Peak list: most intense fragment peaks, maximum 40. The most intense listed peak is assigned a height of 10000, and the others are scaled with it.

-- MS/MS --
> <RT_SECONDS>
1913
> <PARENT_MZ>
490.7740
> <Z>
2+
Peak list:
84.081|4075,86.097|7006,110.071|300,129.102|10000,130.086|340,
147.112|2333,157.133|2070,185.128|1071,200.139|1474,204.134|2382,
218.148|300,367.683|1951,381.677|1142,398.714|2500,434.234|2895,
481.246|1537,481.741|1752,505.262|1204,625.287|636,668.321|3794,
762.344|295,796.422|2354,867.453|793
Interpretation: IAKYTAEGK
Reliability: 99%
Chemical formula: C44H73N11O14 | Calculated monoisotopic mass: 979.5338 Da | Precursor mass error: -0.4 ppm | Backbone bonds with an ion: 6 of 8 | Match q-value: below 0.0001 | Protein match: Urocanate hydratase (hutU, Q88CZ6) | Measured neutral mass: 979.533 Da | Order not fixed by the main ion series: T5-E7
Labelled peaks:
m/z 84.081: imm(K-NH3)
m/z 86.097: imm(L/I)
m/z 129.102: y1-H2O
m/z 130.086: y1-NH3
m/z 147.112: y1
m/z 157.133: a2
m/z 185.128: b2
m/z 200.139: int. AK
m/z 204.134: y2
m/z 398.714: y7++
m/z 434.234: y8++
m/z 505.262: y5
m/z 668.321: y6
m/z 796.422: y7
m/z 867.453: y8

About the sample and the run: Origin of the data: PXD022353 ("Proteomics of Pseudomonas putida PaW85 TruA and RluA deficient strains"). Sample: Pseudomonas putida KT2440. Sample details: strain: PaW85 (KT2440 isogenic); material: whole cells; genotype: wild type; medium: M9 glucose + casamino acids; time: mid-log phase. Protease for the digest: trypsin. Tandem mass spectra were obtained on LTQ Orbitrap XL.